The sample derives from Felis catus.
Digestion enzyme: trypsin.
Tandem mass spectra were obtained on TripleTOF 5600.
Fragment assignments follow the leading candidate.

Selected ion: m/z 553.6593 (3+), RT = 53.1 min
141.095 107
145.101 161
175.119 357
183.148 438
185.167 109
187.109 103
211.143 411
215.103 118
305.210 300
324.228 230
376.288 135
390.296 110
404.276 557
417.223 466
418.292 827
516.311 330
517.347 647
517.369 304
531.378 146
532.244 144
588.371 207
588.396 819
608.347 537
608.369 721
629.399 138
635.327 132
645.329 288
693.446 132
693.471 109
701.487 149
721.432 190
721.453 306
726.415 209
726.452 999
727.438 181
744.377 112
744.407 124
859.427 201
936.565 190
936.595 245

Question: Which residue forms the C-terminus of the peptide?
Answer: Arginine (R)

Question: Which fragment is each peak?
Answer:
y1+	175.119
cleaved tag	305.210
a1+	390.296
y3+	417.223
b1+	418.292
b2+	517.369
y4+	532.244
b3+	588.396
y5+	645.329
b4+	701.487
y6+	744.407
y7+	859.427

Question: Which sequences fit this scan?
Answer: [iTRAQ8plex]-LVAIVDVIDQNR, 99%

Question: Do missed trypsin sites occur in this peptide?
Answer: It has none.

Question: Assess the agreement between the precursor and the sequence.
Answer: -6.6 ppm, based on a calculated m/z of 553.6629.

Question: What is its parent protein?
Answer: Large ribosomal subunit protein eL14 (A0ABI7WMV8), residues 128 to 139 (shared; other genes: 1).